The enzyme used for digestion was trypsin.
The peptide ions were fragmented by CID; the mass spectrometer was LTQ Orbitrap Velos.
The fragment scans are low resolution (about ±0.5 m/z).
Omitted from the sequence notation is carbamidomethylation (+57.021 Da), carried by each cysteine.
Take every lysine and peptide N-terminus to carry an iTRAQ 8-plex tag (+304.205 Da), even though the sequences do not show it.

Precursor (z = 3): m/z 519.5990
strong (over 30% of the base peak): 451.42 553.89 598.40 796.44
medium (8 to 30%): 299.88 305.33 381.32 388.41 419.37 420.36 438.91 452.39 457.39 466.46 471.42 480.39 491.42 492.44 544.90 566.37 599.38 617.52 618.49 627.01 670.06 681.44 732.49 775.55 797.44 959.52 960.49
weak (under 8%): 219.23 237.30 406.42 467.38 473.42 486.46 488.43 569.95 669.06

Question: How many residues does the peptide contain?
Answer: 7 amino acid residues.

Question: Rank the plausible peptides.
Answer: NFDDYM(+15.99)K
Probability correct: 99%

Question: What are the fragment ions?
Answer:
y1	451.42
y2	598.40
y2++	299.88
y3++	381.32
y4++	438.91
y6++	569.95
b1	419.37
b2	566.37
b3	681.44
b4	796.44
b5	959.52
b5++	480.39
b6++	553.89
b5-H2O++	471.42
b6-H2O++	544.90
y1 isotope	452.39
y2 isotope	599.38
b4 isotope	797.44
b5 isotope	960.49

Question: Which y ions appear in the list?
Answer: y1, y2, y3, y4 and y6.